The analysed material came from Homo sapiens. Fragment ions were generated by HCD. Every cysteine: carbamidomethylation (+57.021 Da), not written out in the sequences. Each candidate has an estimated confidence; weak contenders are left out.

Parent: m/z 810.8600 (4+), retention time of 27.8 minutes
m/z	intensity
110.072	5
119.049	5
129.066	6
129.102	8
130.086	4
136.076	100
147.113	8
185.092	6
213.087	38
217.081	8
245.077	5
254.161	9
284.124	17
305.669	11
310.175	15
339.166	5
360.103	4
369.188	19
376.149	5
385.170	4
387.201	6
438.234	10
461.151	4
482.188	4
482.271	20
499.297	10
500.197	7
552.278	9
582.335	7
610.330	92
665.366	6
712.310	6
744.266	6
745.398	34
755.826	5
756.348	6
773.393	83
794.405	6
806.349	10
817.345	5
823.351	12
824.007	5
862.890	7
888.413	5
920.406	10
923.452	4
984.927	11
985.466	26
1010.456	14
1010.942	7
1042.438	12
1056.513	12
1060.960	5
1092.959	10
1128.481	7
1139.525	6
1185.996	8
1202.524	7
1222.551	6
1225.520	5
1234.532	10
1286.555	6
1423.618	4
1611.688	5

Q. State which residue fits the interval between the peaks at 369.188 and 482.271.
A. Measured gap 113.083 versus residue mass 113.084: a match to leucine or isoleucine (L/I).

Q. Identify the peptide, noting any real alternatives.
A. RPDIQYPDATDEDITSHM(+15.99)ESEELNGAYK
Match confidence: firm, 99%
Alternative assignments: none found

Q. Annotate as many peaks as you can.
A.
136.076  immonium Y
610.330  b5
773.393  b6
213.087  internal PD
745.398  a6
985.466  b8
482.271  b4
369.188  b3
284.124  internal PDA
310.175  y2
823.351  y22^3+
1042.438  y18^2+
1056.513  b9
984.927  y17^2+
305.669  b5^2+
1234.532  y22^2+
1092.959  y19^2+
438.234  y4
920.406  y16^2+
806.349  y14^2+
552.278  y5
254.161  b2
147.113  y1
1185.996  y21^2+
129.102  y1-H2O
217.081  internal TD
582.335  a5
1202.524  y22-CH4SO^2+
500.197  internal PDATD
862.890  y15^2+
1128.481  y20^2+
185.092  internal PD-CO
665.366  y6
794.405  y7
129.066  internal GA
387.201  b6^2+
712.310  y12^2+
1222.551  y11-CH4SO
1139.525  y10
1286.555  y11
110.072  immonium H
755.826  y13^2+
245.077  internal DE
376.149  internal YPD
1060.960  y19-CH4SO^2+
888.413  y16-CH4SO^2+
1611.688  y14
1225.520  y22-H2O^2+
360.103  internal DED
1423.618  y12
923.452  y8
461.151  internal TDED
130.086  y1-NH3
385.170  internal PDAT

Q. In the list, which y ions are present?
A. y1, y2, y4, y5, y6, y7, y8, y10, y11, y12, y13, y14, y15, y16, y17, y18, y19, y20, y21 and y22.

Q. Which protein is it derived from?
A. Osteopontin (SPP1, P10451), residues 176 to 203.